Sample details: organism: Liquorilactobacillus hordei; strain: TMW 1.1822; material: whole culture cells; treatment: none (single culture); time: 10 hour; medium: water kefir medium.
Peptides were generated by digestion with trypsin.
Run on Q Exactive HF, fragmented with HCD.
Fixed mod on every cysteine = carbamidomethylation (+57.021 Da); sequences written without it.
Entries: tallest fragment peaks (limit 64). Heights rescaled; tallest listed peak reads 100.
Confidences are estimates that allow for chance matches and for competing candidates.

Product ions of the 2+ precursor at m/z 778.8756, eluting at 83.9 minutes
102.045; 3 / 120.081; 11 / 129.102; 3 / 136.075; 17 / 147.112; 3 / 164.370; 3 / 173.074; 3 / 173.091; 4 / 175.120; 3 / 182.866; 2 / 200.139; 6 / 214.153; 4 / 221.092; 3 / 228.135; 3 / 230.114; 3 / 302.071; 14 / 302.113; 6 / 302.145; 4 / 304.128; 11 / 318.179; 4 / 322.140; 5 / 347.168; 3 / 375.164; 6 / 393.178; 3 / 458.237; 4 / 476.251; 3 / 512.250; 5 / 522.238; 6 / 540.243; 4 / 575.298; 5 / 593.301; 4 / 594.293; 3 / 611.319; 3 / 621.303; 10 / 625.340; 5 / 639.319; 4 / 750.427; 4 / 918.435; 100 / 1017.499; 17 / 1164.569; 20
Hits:
1. YGTAFVPMDETLGR: 90%
Molecular formula: C69H105N17O22S; Calculated monoisotopic mass: 1555.7341 Da; Mass error: +1.6 ppm; Explained intensity: 74%; Neutral mass: 1555.737 Da
Peak assignments: 918.435 = y8, 1164.569 = y10, 1017.499 = y9, 136.075 = imm. Y, 120.081 = imm. F, 304.128 = b3-H2O, 621.303 = b6-H2O, 522.238 = b5-H2O, 375.164 = b4-H2O, 322.140 = b3, 512.250 = a5, 540.243 = b5, 639.319 = b6, 318.179 = internal AFV, 173.091 = internal TA, 221.092 = b2, 230.114 = internal GTA, 175.120 = y1, 611.319 = a6, 393.178 = b4